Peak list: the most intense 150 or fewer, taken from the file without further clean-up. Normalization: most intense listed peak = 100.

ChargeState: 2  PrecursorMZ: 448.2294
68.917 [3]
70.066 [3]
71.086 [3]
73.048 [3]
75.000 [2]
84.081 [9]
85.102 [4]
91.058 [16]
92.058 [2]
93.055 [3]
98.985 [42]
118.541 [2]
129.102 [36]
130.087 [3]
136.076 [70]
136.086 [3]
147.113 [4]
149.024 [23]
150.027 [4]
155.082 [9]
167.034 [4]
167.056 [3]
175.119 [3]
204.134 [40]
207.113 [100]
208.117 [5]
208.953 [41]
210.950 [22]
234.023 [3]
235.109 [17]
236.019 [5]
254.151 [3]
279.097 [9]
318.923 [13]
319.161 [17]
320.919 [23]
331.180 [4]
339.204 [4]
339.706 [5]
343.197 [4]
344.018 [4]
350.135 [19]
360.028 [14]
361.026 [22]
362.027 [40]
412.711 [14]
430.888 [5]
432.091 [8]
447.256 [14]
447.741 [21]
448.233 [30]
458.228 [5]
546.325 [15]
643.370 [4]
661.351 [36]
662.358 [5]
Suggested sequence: AYDVKDGK
Probability: 99%
Modifications: none
Formula: C39H62N10O14
Precursor mass error: -0.5 ppm
Share of listed intensity explained: 53%
Backbone bonds with an ion: 6 of 7
Observed mass: 894.444 Da
Residues whose order the peaks leave open: V4-K5
Identified fragments: 147.113 (y1); 204.134 (y2); 319.161 (y3); 546.325 (y5); 661.351 (y6); 331.180 (y6++); 412.711 (y7++); 235.109 (b2); 350.135 (b3); 129.102 (y1-H2O); 130.087 (y1-NH3); 207.113 (a2); 448.233 (p++); 279.097 (int YD); 343.197 (int DVK); 458.228 (int DVKD); 84.081 (immonium K-NH3); 136.076 (immonium Y); 208.117 (a2 M+1); 662.358 (y6 M+1)

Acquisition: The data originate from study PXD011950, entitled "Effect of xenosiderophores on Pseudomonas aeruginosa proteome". The sample under study is from Pseudomonas aeruginosa PAO1. Conditions of this sample: strain: PAO1; material: cell lysate; medium: iron-starvation medium. Digested with trypsin. Spectrometer: Q Exactive.